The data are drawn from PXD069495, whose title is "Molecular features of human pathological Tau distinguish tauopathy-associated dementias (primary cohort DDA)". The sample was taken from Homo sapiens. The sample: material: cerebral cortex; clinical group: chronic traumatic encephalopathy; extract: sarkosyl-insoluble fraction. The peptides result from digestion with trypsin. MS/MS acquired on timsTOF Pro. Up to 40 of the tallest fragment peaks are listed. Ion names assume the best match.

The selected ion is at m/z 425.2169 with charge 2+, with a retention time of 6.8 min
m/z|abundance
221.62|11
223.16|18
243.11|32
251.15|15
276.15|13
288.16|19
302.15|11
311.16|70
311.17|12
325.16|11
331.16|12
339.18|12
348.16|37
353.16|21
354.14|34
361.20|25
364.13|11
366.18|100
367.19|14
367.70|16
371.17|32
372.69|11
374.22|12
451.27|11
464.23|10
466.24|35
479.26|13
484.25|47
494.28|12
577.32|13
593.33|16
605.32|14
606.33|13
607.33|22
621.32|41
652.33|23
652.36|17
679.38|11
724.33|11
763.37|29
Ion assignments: 366.18 (b3), 311.16 (y5++), 484.25 (y4), 621.32 (y5), 348.16 (b3-H2O), 466.24 (y4-H2O), 354.14 (y3-NH3), 243.11 (y2), 371.17 (y3), 607.33 (b5), 353.16 (y3-H2O), 223.16 (int(LH-CO)), 367.70 (y6++), 251.15 (int(LH)), 479.26 (b4), 451.27 (a4), 302.15 (y5-H2O++)
Suggested sequence: DLHIQSH
Match confidence: 99%
Modifications: none | Molecular formula: C36H56N12O12 | Theoretical neutral mass: 848.4141 Da | Mass error: +6.1 ppm | Intensity explained: 63% | Protein match: Guanine deaminase (GDA, Q9Y2T3) | Protein's organism: Homo sapiens | Peptide ends: one end was not made by the enzyme